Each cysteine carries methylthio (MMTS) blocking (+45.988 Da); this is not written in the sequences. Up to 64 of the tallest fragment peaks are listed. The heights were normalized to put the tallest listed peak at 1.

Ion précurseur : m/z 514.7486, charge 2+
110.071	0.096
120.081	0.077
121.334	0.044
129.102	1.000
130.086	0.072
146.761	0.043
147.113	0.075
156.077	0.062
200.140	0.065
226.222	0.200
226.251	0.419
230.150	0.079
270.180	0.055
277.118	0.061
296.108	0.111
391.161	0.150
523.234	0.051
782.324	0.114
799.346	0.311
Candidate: TKFENLCK
Conf.: near certain
Mods: only the fixed ones | Monoisotopic mass: 1027.4831 Da | Precursor error: -0.4 ppm | Bond coverage: 4 of 7 | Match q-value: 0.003 | Stretches of unproven order: T1-K2, F3-E4, N5-L6
What each peak is: 120.081 [Imm-F], 129.102 [y1-18], 130.086 [y1-17], 147.113 [y1], 230.150 [b2], 296.108 [y2], 391.161 [int. FEN], 523.234 [y4], 782.324 [y6-17], 799.346 [y6]

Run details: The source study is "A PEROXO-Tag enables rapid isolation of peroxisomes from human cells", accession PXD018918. Species: Homo sapiens. The digesting enzyme was trypsin. Run on Q Exactive HF-X.